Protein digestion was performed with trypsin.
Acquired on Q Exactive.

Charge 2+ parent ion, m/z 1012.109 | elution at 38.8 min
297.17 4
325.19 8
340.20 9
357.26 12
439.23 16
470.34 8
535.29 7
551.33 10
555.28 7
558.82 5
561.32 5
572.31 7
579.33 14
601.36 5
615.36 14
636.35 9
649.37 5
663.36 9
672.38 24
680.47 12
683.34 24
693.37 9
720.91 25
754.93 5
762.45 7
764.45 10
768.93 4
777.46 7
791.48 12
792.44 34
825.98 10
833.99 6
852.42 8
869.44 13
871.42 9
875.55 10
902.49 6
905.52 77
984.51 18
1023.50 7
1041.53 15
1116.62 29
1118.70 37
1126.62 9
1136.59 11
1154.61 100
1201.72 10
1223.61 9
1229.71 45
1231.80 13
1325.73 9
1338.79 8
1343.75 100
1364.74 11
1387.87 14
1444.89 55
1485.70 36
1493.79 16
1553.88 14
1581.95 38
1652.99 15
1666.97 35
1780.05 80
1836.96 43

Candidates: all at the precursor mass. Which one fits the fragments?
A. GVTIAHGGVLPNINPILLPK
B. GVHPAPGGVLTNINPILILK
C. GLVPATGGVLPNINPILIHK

A. Per candidate, the matched b and y ions number 26 for A, 1 for B and 0 for C.

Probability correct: 99%
Explained peaks: y4 at 470.34, y6 at 680.47, y10 at 1118.70, y11 at 1231.80, y13 at 1387.87, y14 at 1444.89, y15 at 1581.95, y15++ at 791.48, y16 at 1652.99, b6 at 579.33, b7 at 636.35, b8 at 693.37, b9 at 792.44, b10 at 905.52, b12 at 1116.62, b12++ at 558.82, b13 at 1229.71, b13++ at 615.36, b14 at 1343.75, b14++ at 672.38, b15++ at 720.91, b16 at 1553.88, b16++ at 777.46, b17 at 1666.97, b17++ at 833.99, b18 at 1780.05, y10-NH3++ at 551.33, b6-H2O at 561.32, b14-H2O at 1325.73, b14-H2O++ at 663.36, b16-NH3++ at 768.93, a9 at 764.45, PNIN internal at 439.23, PNINPI internal at 649.37
Looks chimeric with: KAEAGGDELLGLPLESQQPA [z=2] - y8 at 869.44, b9 at 871.42, b10 at 984.51, b11 at 1041.53, b12 at 1154.61, b15 at 1493.79